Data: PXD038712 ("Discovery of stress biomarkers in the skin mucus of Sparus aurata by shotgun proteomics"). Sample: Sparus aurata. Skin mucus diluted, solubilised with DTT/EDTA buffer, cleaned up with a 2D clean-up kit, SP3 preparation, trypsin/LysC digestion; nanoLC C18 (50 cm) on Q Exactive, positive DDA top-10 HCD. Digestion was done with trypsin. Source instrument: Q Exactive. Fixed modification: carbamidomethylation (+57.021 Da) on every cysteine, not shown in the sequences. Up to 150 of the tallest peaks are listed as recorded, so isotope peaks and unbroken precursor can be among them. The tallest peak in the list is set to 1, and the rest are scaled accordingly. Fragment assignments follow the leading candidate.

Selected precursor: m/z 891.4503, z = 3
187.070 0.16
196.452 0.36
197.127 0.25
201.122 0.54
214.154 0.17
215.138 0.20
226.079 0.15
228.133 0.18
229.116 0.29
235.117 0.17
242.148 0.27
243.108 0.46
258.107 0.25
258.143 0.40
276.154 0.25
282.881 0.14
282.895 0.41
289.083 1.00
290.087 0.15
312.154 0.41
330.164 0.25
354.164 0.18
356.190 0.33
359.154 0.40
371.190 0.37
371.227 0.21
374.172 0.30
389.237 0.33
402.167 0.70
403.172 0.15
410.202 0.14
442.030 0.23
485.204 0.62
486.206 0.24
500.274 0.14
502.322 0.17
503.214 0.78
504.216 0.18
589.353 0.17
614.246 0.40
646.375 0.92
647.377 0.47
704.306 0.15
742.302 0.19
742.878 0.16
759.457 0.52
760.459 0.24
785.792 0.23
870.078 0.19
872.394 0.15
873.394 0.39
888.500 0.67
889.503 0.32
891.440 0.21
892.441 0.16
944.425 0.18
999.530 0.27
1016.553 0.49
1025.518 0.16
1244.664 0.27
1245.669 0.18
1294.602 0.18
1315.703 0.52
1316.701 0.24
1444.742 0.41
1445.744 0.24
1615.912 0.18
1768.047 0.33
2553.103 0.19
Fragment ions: 289.08 b2; 646.38 y6; 503.21 b4; 402.17 b3; 888.50 y8; 485.20 b4-H2O; 201.12 internal-SL; 1315.70 y12; 759.46 y7; 1016.55 y9; 647.38 y6 iso1; 243.11 internal-NQ; 312.15 internal-DLT-H2O; 1444.74 y13; 258.14 y2-H2O; 359.15 internal-TEQ; 614.25 b5-H2O; 873.39 b7; 371.19 internal-EQI; 356.19 internal-QIN; 389.24 y3; 889.50 y8 iso1; 374.17 a3; 229.12 internal-DL; 1244.66 y11; 242.15 internal-QI; 999.53 y9-NH3; 276.15 y2; 258.11 internal-EQ; 330.16 internal-DLT; 197.13 internal-LT-H2O; 760.46 y7 iso1; 1316.70 y12 iso1; 1445.74 y13 iso1; 486.21 b4-H2O iso1; 891.44 precursor+++; 371.23 y3-H2O; 215.14 internal-LT; 742.30 b6-H2O; 228.13 internal-IN; 504.22 b4 iso1; 1245.67 y11 iso1; 589.35 y5; 214.15 internal-QI-CO; 502.32 y4; 187.07 internal-AD; 290.09 b2 iso1; 403.17 b3 iso1; 500.27 y9-NH3++
Best hit: [Acetyl]-MDLTEQINQLEADLQELGSLLEK
Match confidence: near certain, 99%
Modified residues: acetylation on the N-terminus
Precursor error: +1.1 ppm
Explained intensity: 81%
Backbone bonds with an ion: 15 of 22
Species: Sparus aurata
Observed mass: 2671.329 Da
Order not shown by the fragments: M1-D2, E5-I7, N8-L10, D13-L14, E22-K23